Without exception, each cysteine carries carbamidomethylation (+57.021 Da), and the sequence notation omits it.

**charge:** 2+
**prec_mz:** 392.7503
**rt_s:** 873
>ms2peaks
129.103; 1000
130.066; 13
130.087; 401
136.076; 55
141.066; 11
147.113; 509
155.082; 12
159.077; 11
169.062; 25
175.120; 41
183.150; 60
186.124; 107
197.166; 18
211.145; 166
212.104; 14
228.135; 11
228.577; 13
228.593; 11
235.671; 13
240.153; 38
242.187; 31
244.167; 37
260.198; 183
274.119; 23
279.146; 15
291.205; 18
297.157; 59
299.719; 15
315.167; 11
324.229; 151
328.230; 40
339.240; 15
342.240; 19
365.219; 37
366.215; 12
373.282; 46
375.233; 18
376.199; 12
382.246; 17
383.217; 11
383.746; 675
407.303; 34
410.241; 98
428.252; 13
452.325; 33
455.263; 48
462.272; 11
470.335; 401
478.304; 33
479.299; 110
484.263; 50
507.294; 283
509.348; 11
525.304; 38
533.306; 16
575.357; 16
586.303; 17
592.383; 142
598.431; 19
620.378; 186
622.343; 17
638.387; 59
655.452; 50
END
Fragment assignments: 129.103 -> y1-H2O+ | 130.087 -> y1-NH3+ | 147.113 -> y1+ | 159.077 -> a2+ | 169.062 -> b2-H2O+ | 183.150 -> internal-PL-CO | 186.124 -> internal-GK | 211.145 -> internal-PL | 235.671 -> y4++ | 242.187 -> y2-H2O+ | 260.198 -> y2+ | 291.205 -> y5-NH3++ | 297.157 -> b3-H2O+ | 299.719 -> y5++ | 315.167 -> b3+ | 324.229 -> internal-PLL | 328.230 -> y6++ | 339.240 -> internal-KPL | 373.282 -> y3+ | 383.746 -> parent-H2O++ | 452.325 -> y4-H2O+ | 470.335 -> y4+ | 507.294 -> b5-H2O+ | 525.304 -> b5+ | 598.431 -> y5+ | 620.378 -> b6-H2O+ | 638.387 -> b6+ | 655.452 -> y6+
Best candidate: EGKPLLK [near certain, 99%]
PTMs: none; Chemical formula: C36H65N9O10; Calculated mass: 783.4854 Da; Precursor error: +0.8 ppm; Matched intensity: 81%; Bonds covered: 6 of 6; Protein's organism: Homo sapiens; Order not shown by the fragments: none

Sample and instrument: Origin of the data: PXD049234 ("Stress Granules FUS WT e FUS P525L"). Sample: Homo sapiens. The sample: material: stress granule immunoprecipitate; genotype: FUS wild type; treatment: anti-GFP pull-down (GFP-G3BP1); stress: sodium arsenite 0.5 mM. The peptides come from proteins digested with trypsin. For these measurements the instrument was Orbitrap Exploris 480 and fragmentation was done by HCD.